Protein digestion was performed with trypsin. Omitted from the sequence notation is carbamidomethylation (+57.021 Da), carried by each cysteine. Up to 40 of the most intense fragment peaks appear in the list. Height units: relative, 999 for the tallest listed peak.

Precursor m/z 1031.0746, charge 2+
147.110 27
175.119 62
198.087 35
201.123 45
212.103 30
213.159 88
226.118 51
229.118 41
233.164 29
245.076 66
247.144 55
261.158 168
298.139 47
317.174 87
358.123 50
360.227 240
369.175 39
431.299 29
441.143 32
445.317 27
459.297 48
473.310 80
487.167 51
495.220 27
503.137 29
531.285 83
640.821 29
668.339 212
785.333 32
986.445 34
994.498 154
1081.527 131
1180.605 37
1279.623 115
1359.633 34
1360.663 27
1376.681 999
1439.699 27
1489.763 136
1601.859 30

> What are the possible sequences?
LFVLVIPPPVYYEGIEGR 99%

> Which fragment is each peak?
175.119 y1; 213.159 VL internal; 233.164 a2; 247.144 FV internal; 261.158 b2; 360.227 b3; 445.317 a4; 459.297 FVLV internal; 473.310 b4; 531.285 y5; 986.445 y8; 1279.623 y11; 1376.681 y12; 1489.763 y13

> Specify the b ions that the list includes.
b2, b3 and b4.